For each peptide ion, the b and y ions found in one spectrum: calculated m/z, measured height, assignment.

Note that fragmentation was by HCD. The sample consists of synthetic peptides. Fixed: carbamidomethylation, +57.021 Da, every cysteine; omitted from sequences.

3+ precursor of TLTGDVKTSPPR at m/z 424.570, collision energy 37
- 175.119 13 y1
- 185.116 2 y3^2
- 215.139 14 b2
- 228.632 1 y4^2
- 272.172 7 y2
- 316.187 1 b3
- 343.203 11 y6^2
- 369.224 31 y3
- 392.737 4 y7^2
- 450.251 2 y8^2
- 456.257 42 y4
- 478.762 4 y9^2
- 529.285 10 y10^2
- 557.304 100 y5
- 585.828 1 y11^2
- 685.399 41 y6
- 715.398 1 b7
- 784.468 9 y7
- 899.495 3 y8
- 956.516 3 y9
- 1057.564 1 y10

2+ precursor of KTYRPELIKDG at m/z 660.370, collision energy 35
- 191.066 10 y2
- 230.150 3 b2
- 319.161 91 y3
- 388.208 11 b6^2
- 432.245 9 y4
- 444.751 33 b7^2
- 501.293 18 b8^2
- 545.329 2 y5
- 549.314 23 b4
- 565.340 22 b9^2
- 596.322 2 y10^2
- 622.854 42 b10^2
- 771.425 4 y7
- 775.410 47 b6
- 888.494 84 b7
- 927.526 2 y8
- 1001.578 100 b8
- 1090.589 9 y9
- 1129.673 6 b9
- 1191.637 14 y10

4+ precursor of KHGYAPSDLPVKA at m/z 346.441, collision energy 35
- 207.639 47 y4^2
- 218.150 100 y2
- 264.181 1 y5^2
- 266.161 14 b2
- 279.145 9 b5^2
- 317.218 21 y3
- 323.183 4 b3
- 327.672 21 b6^2
- 371.188 5 b7^2
- 414.271 63 y4
- 428.701 17 b8^2
- 486.246 6 b4
- 557.283 44 b5
- 583.304 3 b11^2
- 741.368 3 b7
- 856.395 5 b8

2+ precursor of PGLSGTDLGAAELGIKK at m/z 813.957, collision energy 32
- 147.113 41 y1
- 155.081 4 b2
- 412.219 55 b5
- 500.314 9 y10^2
- 513.267 25 b6
- 557.827 8 y11^2
- 608.351 24 y12^2
- 628.294 14 b7
- 741.378 12 b8
- 886.536 41 y9
- 999.620 35 y10
- 1114.647 44 y11
- 1215.694 100 y12

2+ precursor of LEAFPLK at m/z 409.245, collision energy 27
- 147.113 13 y1
- 243.134 42 b2
- 260.197 4 y2
- 314.171 8 b3
- 357.250 100 y3
- 461.239 1 b4
- 504.318 18 y4
- 558.292 2 b5
- 575.355 92 y5
- 704.398 70 y6

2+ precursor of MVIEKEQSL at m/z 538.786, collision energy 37
- 132.102 33 y1
- 219.134 31 y2
- 231.116 100 b2
- 344.200 8 b3
- 347.193 12 y3
- 473.239 18 b8^2
- 473.243 18 b4
- 476.235 5 y4
- 604.330 58 y5
- 733.373 52 y6
- 846.457 44 y7
- 945.525 8 y8

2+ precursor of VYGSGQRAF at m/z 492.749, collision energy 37
- 166.086 4 y1
- 237.123 1 y2
- 263.139 5 b2
- 320.160 2 b3
- 393.224 2 y3
- 443.214 1 y8^2
- 521.283 2 y4
- 578.305 9 y5
- 665.337 15 y6
- 722.358 100 y7
- 885.421 33 y8

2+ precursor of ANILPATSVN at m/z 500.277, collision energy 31
- 133.061 88 y1
- 186.087 100 b2
- 232.129 12 y2
- 299.171 90 b3
- 412.255 12 b4
- 420.209 9 y4
- 580.345 3 b6
- 588.299 47 y6
- 681.393 3 b7
- 701.383 6 y7

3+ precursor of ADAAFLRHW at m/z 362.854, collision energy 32
- 187.071 97 b2
- 205.097 25 y1
- 258.108 31 b3
- 342.156 52 y2
- 379.708 42 y5^2
- 415.227 17 y6^2
- 498.257 38 y3
- 611.341 94 y4
- 758.410 100 y5
- 829.447 68 y6
- 900.484 9 y7

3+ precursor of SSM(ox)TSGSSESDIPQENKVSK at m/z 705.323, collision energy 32
- 147.113 4 y1
- 175.071 5 b2
- 234.145 12 y2
- 322.107 6 b3
- 333.213 5 y3
- 416.730 1 y7^2
- 423.154 4 b4
- 461.308 4 y4
- 465.256 44 y8^2
- 510.186 1 b5
- 521.798 5 y9^2
- 567.208 1 b6
- 575.351 7 y5
- 622.828 3 y11^2
- 654.240 1 b7
- 687.349 3 y12^2
- 704.394 9 y6
- 730.865 4 y13^2
- 741.272 1 b8
- 802.892 9 y15^2
- 832.452 5 y7
- 846.408 13 y16^2
- 870.315 1 b9
- 896.932 11 y17^2
- 929.505 100 y8
- 1042.589 8 y9
- 1072.374 3 b11
- 1157.616 4 y10
- 1244.648 8 y11
- 1373.691 2 y12
- 1460.723 1 y13